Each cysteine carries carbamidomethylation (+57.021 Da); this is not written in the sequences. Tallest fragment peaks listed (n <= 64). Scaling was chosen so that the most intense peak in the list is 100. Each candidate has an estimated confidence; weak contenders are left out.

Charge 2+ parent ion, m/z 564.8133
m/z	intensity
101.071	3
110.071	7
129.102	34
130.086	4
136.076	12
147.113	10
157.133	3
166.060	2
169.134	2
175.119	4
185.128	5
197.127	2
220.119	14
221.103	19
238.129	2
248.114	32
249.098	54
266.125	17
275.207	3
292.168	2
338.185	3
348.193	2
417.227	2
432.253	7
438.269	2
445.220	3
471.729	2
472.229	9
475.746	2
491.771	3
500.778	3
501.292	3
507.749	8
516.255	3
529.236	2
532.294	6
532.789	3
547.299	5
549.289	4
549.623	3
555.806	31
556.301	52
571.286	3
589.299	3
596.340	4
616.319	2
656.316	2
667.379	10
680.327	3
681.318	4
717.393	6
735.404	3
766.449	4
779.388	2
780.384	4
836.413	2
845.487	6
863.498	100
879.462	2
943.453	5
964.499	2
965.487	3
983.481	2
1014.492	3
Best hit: QHPVAGTYKK
Conf.: secure, 99%
Monoisotopic mass: 1127.6087 Da | Precursor error: +2.9 ppm | Precursor neutral mass: 1127.612 Da | Peptide ends: one end was not made by the enzyme | Residues whose order the peaks leave open: G6-T7
Identified fragments: a1 101.071; immonium H 110.071; y1-H2O 129.102; y1-NH3 130.086; immonium Y 136.076; y1 147.113; internal PV-CO 169.134; internal PV 197.127; a2 238.129; b2-H2O 248.114; b2-NH3 249.098; b2 266.125; y2 275.207; internal YK 292.168; y8^2+ 432.253; y3 438.269; b4-NH3 445.220; y9-H2O^2+ 491.771; y9^2+ 500.778; b5-NH3 516.255; p-H2O^2+ 555.806; p-NH3^2+ 556.301; internal PVAGTY 589.299; y5 596.340; y6 667.379; y7 766.449; b8-H2O 836.413; y8-H2O 845.487; y8 863.498; b9-H2O 964.499; b9-NH3 965.487

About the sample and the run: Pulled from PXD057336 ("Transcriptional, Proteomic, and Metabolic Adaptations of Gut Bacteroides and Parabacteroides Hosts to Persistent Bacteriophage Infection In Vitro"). Digestion enzyme: trypsin. Instrument: Orbitrap Exploris 480; fragmentation: HCD.